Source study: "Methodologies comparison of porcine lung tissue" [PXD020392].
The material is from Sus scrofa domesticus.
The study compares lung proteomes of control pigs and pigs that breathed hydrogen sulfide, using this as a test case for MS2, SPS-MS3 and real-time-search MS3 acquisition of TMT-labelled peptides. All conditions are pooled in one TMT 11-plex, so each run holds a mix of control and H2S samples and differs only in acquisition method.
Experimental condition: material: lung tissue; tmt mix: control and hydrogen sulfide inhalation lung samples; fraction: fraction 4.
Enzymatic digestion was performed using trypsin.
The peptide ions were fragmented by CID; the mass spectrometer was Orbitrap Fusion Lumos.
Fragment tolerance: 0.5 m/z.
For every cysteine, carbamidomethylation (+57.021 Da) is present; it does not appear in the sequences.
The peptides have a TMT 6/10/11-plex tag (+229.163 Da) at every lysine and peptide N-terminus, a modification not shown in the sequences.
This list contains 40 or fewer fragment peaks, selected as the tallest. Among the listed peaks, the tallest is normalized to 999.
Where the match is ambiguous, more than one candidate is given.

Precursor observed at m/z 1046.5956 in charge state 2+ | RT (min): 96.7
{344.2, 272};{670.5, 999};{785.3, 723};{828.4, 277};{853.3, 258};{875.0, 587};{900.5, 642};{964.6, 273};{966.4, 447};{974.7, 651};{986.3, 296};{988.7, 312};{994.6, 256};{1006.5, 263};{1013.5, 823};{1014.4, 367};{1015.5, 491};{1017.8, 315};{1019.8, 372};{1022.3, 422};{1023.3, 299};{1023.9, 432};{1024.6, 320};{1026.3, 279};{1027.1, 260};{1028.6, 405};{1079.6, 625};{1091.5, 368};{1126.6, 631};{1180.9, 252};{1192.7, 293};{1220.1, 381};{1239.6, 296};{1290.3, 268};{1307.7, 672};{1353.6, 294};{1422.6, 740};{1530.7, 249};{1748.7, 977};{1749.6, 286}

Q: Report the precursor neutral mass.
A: It comes to 2091.177 Da, via (m/z − 1.00728) × 2.

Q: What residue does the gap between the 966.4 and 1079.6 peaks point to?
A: The difference is 113.2, which corresponds to leucine or isoleucine (L/I), residue mass 113.1.

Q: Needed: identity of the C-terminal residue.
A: Lysine (K).

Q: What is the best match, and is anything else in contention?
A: NPGLQNLLLDDFFK
Assignment confidence: firm
Alternatives: none close

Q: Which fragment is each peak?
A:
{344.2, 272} b1;{670.5, 999} y3;{785.3, 723} y4;{828.4, 277} ?;{853.3, 258} b6;{875.0, 587} y13^2;{900.5, 642} y5;{964.6, 273} ?;{966.4, 447} b7;{974.7, 651} ?;{986.3, 296} ?;{988.7, 312} ?;{994.6, 256} ?;{1006.5, 263} ?;{1013.5, 823} y6;{1014.4, 367} y6 M+1;{1015.5, 491} ?;{1017.8, 315} ?;{1019.8, 372} ?;{1022.3, 422} ?;{1023.3, 299} ?;{1023.9, 432} ?;{1024.6, 320} ?;{1026.3, 279} ?;{1027.1, 260} ?;{1028.6, 405} ?;{1079.6, 625} b8;{1091.5, 368} ?;{1126.6, 631} y7;{1180.9, 252} ?;{1192.7, 293} b9;{1220.1, 381} ?;{1239.6, 296} y8;{1290.3, 268} ?;{1307.7, 672} b10;{1353.6, 294} y9;{1422.6, 740} b11;{1530.7, 249} ?;{1748.7, 977} y13;{1749.6, 286} y13 M+1

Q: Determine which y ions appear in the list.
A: y3, y4, y5, y6, y7, y8, y9 and y13.

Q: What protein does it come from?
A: 6-phosphogluconate dehydrogenase, decarboxylating (PGD, P14332), residues 150 to 163 (other genes whose proteins hold it: 7).

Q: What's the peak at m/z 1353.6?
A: The peak at m/z 1353.6 is the ion y9, which here means the last 9 residues (NLLLDDFFK), charge 1+.